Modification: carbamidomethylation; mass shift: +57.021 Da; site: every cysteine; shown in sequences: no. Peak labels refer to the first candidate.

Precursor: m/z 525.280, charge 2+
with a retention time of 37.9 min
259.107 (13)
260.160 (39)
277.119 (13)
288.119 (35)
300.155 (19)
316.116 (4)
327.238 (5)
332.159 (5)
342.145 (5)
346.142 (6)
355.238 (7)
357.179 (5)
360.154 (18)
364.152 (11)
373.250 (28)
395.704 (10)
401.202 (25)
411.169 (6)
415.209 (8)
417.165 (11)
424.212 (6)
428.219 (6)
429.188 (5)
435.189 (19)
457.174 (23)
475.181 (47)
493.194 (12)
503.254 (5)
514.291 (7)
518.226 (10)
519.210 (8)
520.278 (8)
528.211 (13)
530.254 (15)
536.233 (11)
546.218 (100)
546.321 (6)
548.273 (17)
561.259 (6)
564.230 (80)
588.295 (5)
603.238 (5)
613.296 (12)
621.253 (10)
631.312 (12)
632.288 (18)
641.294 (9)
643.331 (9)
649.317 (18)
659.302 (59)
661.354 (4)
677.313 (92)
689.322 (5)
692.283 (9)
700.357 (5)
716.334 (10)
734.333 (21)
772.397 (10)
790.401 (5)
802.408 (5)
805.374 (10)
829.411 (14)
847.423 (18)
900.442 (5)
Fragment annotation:
546.218	b(5)-H2O
677.313	b(6)
564.230	b(5)
659.302	b(6)-H2O
475.181	b(4)-H2O
260.160	y(3)
288.119	internal-TDA
373.250	y(4)
401.202	internal-TDAI
435.189	internal-FTDA
300.155	internal-DAI
847.423	b(8)
649.317	a(6)
360.154	b(3)-H2O
829.411	b(8)-H2O
259.107	b(2)-H2O
277.119	b(2)
493.194	b(4)
536.233	a(5)
364.152	internal-FTD
772.397	b(7)-H2O
346.142	internal-FTD-H2O
900.442	b(9)-H2O
790.401	b(7)
Peptide candidates:
1. EFTDAIIGAL - near certain, 99%
Mods: none
Formula: C48H76N10O16
Calculated mass: 1048.5441 Da
Share of listed intensity explained: 66%
Cleavages seen: 6 of 9
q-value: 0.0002
Source protein: Isocitrate dehydrogenase, NAD-dependent (MXAN_6337, Q1CYR1)
Residues: 325-334
Organism: Myxococcus xanthus

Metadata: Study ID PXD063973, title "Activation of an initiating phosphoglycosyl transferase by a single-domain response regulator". Origin (species): Myxococcus xanthus DK 1622. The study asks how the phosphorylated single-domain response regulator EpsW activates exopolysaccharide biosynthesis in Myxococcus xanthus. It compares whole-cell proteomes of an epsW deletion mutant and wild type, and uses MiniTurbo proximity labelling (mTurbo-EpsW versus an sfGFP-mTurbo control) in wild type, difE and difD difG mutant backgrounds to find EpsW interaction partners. Conditions of this sample: strain: DK1622 background; material: cells. Cleavage enzyme: trypsin. The peptide ions were fragmented by HCD; the mass spectrometer was Orbitrap Exploris 480.